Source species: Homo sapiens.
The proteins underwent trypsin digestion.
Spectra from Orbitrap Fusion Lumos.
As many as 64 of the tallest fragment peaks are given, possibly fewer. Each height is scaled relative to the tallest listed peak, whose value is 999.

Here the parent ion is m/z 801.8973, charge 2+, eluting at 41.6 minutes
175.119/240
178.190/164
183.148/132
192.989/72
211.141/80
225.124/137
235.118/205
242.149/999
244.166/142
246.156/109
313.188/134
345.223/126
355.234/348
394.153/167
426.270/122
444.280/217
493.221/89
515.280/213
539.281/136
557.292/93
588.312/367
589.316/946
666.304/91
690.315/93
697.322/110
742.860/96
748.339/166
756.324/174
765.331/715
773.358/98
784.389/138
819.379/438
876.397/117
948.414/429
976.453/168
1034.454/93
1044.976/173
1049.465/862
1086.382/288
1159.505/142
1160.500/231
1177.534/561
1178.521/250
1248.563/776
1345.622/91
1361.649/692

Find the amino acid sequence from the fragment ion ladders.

With m/z 801.8973 and charge 2+, the precursor has a neutral mass of 1601.780 Da.

The y-ion series, read from the C-terminus, with a start of 19.018 (water plus a proton):
y1 175.119: +156.101 = R
y2 246.156: +71.037 = A
y3 345.223: +99.067 = V
y5 588.312: +243.089 = a gap that fits D + Q, or E + N, or G + W (order open)
y6 748.339: +160.027 = C(+57.02)
y7 819.379: +71.040 = A
y8 948.414: +129.035 = E
y9 1049.465: +101.051 = T
y10 1177.534: +128.069 = Q
y11 1248.563: +71.029 = A
y12 1361.649: +113.086 = L/I
The whole peptide (MH+) lies 241.14 above the last y ion, matching a gap that fits L/I + Q (order open)

b series, N-terminal end first, starting from the mass of a proton (1.007):
b2 242.149: +241.142 = a gap that fits L/I + Q (order open)
b3 355.234: +113.085 = L/I
b4 426.270: +71.036 = A

That gives <gap 241.142>LAQTEAC[Carbamidomethyl]<gap 243.089>VAR; these steps do not settle the rest. Read L as L or I.

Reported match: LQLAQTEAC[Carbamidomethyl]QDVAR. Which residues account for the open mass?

LQ accounts for the 241.142 gap (calc. 241.143).
QD accounts for the 243.089 gap (calc. 243.086).
Peptide mass: 1601.783 Da (calculated).

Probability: 0.99
Explained peaks:
  175.119 y1
  246.156 y2
  345.223 y3
  588.312 y5
  748.339 y6
  819.379 y7
  948.414 y8
  1049.465 y9
  1177.534 y10
  1248.563 y11
  1361.649 y12
  242.149 b2
  355.234 b3
  426.270 b4
  1159.505 y10-18
  1160.500 y10-17
  225.124 b2-17
  313.188 internal QLA